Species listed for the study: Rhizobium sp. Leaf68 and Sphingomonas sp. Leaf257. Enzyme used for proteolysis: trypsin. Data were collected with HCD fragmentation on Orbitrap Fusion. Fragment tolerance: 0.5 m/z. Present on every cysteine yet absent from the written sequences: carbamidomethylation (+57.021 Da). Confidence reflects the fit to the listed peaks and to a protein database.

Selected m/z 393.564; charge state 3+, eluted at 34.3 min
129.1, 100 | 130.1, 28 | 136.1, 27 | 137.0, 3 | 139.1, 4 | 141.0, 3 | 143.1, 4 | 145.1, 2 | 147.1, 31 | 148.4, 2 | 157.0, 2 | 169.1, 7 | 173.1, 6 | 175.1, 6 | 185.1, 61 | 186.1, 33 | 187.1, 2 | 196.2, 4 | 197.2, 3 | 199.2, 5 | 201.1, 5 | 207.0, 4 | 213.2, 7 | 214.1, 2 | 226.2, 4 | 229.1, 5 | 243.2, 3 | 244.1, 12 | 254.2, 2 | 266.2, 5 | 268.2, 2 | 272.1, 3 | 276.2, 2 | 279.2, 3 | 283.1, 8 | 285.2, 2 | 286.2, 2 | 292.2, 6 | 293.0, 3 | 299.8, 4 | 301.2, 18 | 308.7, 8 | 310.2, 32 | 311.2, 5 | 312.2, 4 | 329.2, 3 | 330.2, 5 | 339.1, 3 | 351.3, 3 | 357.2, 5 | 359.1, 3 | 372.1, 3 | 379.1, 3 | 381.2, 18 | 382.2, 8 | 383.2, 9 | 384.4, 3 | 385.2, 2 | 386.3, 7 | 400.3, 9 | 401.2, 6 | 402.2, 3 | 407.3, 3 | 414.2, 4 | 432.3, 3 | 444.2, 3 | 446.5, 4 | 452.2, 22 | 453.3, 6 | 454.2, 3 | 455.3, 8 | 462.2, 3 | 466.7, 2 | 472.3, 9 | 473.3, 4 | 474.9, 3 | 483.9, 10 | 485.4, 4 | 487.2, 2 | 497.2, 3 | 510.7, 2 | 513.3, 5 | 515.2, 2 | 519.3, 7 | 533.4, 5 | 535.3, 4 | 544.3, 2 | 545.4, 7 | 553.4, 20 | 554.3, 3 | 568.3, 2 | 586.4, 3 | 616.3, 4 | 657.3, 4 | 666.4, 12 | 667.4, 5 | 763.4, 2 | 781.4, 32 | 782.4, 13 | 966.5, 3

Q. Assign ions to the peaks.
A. 129.1 is y1-H2O, 136.1 is Imm-Y, 147.1 is y1, 185.1 is a2, 213.2 is b2, 310.2 is y2, 381.2 is y3, 452.2 is y4, 453.3 is y4 iso1, 483.9 is y9²⁺, 513.3 is b5, 553.4 is y5, 554.3 is y5 iso1, 666.4 is y6, 667.4 is y6 iso1, 781.4 is y7, 782.4 is y7 iso1, 966.5 is y9

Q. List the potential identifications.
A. LVGKDITAAYK (confidence 99%)

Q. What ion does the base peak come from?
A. mz=129.1; ion=y1-H2O; description=the last residue (K), charge 1+ after loss of water

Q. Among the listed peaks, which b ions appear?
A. b2 and b5.

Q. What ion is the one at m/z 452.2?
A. The ion observed at m/z 452.2 is y4. It represents the last 4 residues (AAYK), charge 1+.